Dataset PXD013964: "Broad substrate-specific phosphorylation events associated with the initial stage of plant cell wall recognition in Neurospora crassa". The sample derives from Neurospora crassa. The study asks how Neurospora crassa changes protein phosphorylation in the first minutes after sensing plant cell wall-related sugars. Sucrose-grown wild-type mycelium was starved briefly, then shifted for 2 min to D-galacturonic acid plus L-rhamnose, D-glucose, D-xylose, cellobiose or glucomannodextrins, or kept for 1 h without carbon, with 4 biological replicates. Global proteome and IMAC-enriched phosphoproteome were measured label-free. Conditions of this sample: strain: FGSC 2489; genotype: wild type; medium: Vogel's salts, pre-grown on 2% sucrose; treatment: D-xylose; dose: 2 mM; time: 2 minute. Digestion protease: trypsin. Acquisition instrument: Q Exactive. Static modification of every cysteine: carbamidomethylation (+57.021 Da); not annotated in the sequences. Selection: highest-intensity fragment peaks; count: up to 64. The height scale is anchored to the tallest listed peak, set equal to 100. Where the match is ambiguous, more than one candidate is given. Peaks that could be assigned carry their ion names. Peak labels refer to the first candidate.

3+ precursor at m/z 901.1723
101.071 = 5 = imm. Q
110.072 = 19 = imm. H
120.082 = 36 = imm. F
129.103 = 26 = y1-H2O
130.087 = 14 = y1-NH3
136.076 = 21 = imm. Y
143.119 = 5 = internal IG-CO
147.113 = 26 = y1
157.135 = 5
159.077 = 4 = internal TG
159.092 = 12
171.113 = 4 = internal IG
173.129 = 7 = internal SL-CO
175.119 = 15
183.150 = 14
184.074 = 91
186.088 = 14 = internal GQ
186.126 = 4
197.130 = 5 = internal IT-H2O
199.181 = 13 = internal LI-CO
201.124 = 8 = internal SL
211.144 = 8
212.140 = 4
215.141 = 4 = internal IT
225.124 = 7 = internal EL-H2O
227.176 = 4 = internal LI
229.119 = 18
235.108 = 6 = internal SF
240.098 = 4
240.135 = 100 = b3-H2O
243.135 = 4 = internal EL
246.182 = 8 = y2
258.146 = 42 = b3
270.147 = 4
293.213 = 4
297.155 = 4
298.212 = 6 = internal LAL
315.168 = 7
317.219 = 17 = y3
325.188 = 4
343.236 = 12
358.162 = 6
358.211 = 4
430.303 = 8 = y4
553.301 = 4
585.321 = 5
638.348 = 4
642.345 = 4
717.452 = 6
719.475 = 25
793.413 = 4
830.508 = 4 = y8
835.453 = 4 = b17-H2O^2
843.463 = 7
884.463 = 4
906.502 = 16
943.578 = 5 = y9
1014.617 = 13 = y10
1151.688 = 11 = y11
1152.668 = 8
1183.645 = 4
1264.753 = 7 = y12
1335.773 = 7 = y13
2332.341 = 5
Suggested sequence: GSLIGQGSFGSVYLALHAITGELLAVK
How sure: 90%
Other candidates: n/a
Molecular formula: C124H201N31O36
Intensity explained: 59%
Source protein: MAPKK kinase (nrc-1, Q7RVY6)
Location: 641-667